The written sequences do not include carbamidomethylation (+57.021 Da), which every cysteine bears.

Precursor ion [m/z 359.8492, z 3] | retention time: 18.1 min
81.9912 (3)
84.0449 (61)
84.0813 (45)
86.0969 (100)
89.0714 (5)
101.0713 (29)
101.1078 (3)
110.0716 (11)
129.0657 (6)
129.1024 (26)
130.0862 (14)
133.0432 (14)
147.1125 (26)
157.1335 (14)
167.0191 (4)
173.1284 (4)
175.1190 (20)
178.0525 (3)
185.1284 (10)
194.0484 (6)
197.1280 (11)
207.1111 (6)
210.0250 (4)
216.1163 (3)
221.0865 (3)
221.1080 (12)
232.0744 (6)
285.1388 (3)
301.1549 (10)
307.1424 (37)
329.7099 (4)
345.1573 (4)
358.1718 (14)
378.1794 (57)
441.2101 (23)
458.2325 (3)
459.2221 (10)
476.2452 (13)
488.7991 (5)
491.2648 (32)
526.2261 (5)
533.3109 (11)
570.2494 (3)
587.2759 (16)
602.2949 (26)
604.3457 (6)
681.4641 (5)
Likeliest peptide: KGDGTQLACK
ID confidence: near certain
Mods: only the fixed ones
Molecular formula: C43H76N14O16S
Calculated mass: 1076.5284 Da
Mass error: -2.5 ppm
Intensity explained: 81%
Cleavages seen: 7 of 9
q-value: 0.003
Protein: Titin (Ttn, A2ASS6)
Taxon: Mus musculus
Neutral mass: 1076.526 Da
Ions assigned:
imm. L/I	86.0969
imm. Q-17	84.0449
y(3)	378.1794
imm. K-17	84.0813
y(2)	307.1424
y(4)	491.2648
imm. Q	101.0713
y(1)	147.1125
y(1)-18	129.1024
y(5)-17	602.2949
b(5)-18	441.2101
b(6)	587.2759
b(4)	358.1718
int(LA-28)	157.1335
y(1)-17	130.0862
imm. C(cam)	133.0432
b(5)-18^2+	221.1080
b(3)	301.1549
b(5)	459.2221
int(LA)	185.1284
int(AC)	232.0744
int(LAC)	345.1573
b(6)-18^2+	285.1388
b(6)-17	570.2494
a(1)	101.1078

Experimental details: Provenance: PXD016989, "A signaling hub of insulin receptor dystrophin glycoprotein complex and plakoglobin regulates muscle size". Sample origin: Mus musculus. The study asks how plakoglobin, the dystrophin glycoprotein complex and the insulin receptor form a signaling assembly that controls mouse skeletal muscle size. Plakoglobin-containing protein complexes from mouse muscle were purified by chromatography (gel filtration, anion exchange or 6His-plakoglobin pull-down), separated by SDS-PAGE and identified by mass spectrometry. Sample conditions: extract: anion exchange (Resource Q) protein complex fraction, SDS-PAGE lane in-gel digest. The peptides come from proteins digested with trypsin. Acquisition details: instrument Q Exactive, fragmentation HCD.